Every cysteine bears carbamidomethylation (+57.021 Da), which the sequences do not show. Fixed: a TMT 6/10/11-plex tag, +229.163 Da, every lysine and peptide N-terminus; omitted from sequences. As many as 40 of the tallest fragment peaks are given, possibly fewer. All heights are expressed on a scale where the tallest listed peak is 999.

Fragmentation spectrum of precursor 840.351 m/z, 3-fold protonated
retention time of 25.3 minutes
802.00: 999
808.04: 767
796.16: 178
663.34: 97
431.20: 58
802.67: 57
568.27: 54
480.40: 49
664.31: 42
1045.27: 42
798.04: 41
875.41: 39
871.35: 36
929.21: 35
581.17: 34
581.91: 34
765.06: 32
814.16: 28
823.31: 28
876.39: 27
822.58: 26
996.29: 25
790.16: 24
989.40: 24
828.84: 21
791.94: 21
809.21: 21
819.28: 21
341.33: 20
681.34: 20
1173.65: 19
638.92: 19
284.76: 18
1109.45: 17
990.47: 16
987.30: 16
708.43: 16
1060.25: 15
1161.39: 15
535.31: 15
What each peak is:
431.20  y4
568.27  y5
681.34  y6
341.33  y6(2+)
796.16  y7
480.40  y8(2+)
823.31  y14(2+)
663.34  b4
875.41  b6
989.40  b7
808.04  parent-98(3+)
876.39  b6 13C
990.47  b7 13C
Peptide candidates:
  SSMQPDNSS(+79.97)DSDYDLHGAQR (confidence 50%)
  SSMQPDNS(+79.97)SDSDYDLHGAQR (confidence 45%)
The fragments leave the site open.
Protein: T-cell surface glycoprotein CD5 (CD5, P06127) | Taxon: Homo sapiens | Observed mass: 2518.031 Da

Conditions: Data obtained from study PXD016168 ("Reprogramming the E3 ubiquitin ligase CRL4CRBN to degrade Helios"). Species: Homo sapiens. The enzyme used for digestion was trypsin. Mass spectrometer Orbitrap Fusion Lumos, fragmentation CID. Low-resolution MS/MS; allow 0.5 m/z on fragment masses.